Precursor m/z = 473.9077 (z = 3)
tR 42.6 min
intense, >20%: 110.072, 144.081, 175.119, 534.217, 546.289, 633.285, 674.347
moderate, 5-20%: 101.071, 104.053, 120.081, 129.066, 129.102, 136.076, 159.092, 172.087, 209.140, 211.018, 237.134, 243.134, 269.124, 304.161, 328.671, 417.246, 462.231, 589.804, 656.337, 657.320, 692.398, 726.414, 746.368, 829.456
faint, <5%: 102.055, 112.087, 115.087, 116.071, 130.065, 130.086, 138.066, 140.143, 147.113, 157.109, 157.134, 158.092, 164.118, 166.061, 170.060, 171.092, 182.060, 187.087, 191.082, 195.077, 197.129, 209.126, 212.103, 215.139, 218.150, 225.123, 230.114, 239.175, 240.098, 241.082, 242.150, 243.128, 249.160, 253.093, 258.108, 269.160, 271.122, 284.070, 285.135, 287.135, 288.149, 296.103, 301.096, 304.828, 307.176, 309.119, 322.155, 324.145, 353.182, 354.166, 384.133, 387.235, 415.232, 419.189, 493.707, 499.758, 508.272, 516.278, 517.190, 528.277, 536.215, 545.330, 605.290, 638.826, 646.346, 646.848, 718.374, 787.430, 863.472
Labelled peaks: 101.07 [imm(Q)], 102.06 [imm(E)], 104.05 [imm(M)], 112.09 [imm(R-NH3)], 157.11 [y1-H2O], 158.09 [y1-NH3], 175.12 [y1], 209.13 [y3++], 215.14 [internal EI-CO], 225.12 [internal EI-H2O], 230.11 [internal QE-CO], 240.10 [internal QE-H2O], 242.15 [internal IQ], 243.13 [internal EI], 258.11 [internal QE], 271.12 [b2-NH3], 287.14 [y2-NH3], 288.15 [b2], 304.16 [y2], 328.67 [y5-H2O++], 417.25 [y3], 419.19 [b3], 517.19 [b4-NH3], 528.28 [y4-H2O], 534.22 [b4], 546.29 [y4], 605.29 [a5], 633.29 [b5], 656.34 [y5-H2O], 657.32 [y5-NH3], 674.35 [y5], 718.37 [a6], 746.37 [b6], 787.43 [y6]
First choice: RMMDVIQEIER (confidence 99%)
Mods: none | Monoisotopic mass: 1418.7010 Da | Cleavages seen: 9 of 10 | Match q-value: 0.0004 | Species: Escherichia coli | Observed mass: 1418.701 Da

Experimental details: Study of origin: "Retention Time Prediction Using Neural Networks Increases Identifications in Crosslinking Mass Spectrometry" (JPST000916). This sample is of Escherichia coli origin. E. coli K-12 lysate SEC-fractionated, crosslinked with DSS, pooled, reduced/alkylated, LysC/trypsin digested, SCX and hSAX fractionated; nano-RP C18 50 cm LC, Q Exactive HF (or Fusion Lumos), top10 stepped-HCD, precursors z=3-6. The sample: strain: K-12 BW25113; material: cell lysate (soluble high molecular weight proteome); treatment: crosslinked with disuccinimidyl suberate; extract: SEC fractions pooled, SCX and hSAX fractionation; fraction: SCX 18, hSAX 10. The proteins were cleaved with trypsin.